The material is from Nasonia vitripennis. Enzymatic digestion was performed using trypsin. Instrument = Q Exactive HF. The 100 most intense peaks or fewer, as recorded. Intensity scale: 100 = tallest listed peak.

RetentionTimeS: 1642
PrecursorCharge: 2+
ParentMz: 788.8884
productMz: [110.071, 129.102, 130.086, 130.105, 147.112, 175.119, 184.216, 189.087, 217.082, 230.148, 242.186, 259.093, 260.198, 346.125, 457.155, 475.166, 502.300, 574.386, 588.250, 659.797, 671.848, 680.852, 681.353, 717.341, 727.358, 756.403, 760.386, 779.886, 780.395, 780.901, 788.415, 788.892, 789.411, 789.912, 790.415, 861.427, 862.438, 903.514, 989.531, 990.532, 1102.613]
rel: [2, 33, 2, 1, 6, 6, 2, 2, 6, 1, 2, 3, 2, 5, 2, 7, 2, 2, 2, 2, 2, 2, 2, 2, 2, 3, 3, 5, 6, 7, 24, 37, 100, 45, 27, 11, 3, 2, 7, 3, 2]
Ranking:
  SEEELKTEENQLK | secure, 99%
Elemental formula: C65H109N17O28
Mass error: -0.3 ppm
Bonds covered: 9 of 12
Protein's organism: Nasonia vitripennis
Precursor neutral mass: 1575.762 Da
Residues the ladder does not order: S1-E2, N10-Q11
Assigned peaks: precursor++ = 788.892, y1-H2O = 129.102, y7 = 861.427, y8 = 989.531, b4 = 475.166, precursor-H2O++ M+2 = 780.901, y1 = 147.112, b2 = 217.082, precursor-H2O++ M+1 = 780.395, b3 = 346.125, precursor-H2O++ = 779.886, internal EE = 259.093, y8 M+1 = 990.532, y7 M+1 = 862.438, y6 = 760.386, a2 = 189.087, y2 = 260.198, y11++ = 680.852, y11-H2O++ = 671.848, y1-NH3 = 130.086, b5 = 588.250, y4 = 502.300, b4-H2O = 457.155, y2-H2O = 242.186, y9 = 1102.613, y11++ M+1 = 681.353, y1-H2O M+1 = 130.105